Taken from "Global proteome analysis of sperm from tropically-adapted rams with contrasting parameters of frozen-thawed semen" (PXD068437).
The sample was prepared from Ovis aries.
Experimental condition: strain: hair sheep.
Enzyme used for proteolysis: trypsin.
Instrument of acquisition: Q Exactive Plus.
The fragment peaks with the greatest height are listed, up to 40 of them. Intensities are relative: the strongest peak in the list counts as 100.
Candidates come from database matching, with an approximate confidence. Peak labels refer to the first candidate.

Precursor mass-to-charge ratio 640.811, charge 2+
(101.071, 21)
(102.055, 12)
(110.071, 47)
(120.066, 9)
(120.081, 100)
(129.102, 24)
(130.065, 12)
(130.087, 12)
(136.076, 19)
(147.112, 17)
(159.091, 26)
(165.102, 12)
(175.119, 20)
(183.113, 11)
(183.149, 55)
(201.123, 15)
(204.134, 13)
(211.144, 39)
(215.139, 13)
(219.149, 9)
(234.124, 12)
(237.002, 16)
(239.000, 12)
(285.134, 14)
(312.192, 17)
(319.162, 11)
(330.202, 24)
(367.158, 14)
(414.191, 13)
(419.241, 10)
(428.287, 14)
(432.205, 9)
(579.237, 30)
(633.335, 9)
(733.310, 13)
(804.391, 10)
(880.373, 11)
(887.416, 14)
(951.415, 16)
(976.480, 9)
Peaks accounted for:
120.07,y(1)
330.20,y(3)
285.13,b(2)
432.21,b(3)
579.24,b(4)
733.31,b(6)
367.16,b(6)^2
880.37,b(7)
951.42,b(8)
102.06,y(1)-H2O
215.14,y(2)-H2O
312.19,y(3)-H2O
414.19,b(3)-H2O
887.42,b(8)-CH4SO
183.15,internal PL-CO
211.14,internal PL
110.07,imm H
120.08,imm F
Leading candidate: HFFM(ox)PGFAPLT, probability 98%
Theoretical neutral mass: 1279.6060 Da
Intensity explained: 59%
Cleavages seen: 7 of 10
Order not fixed by the main ion series: H1-F2, P5-G6, P9-L10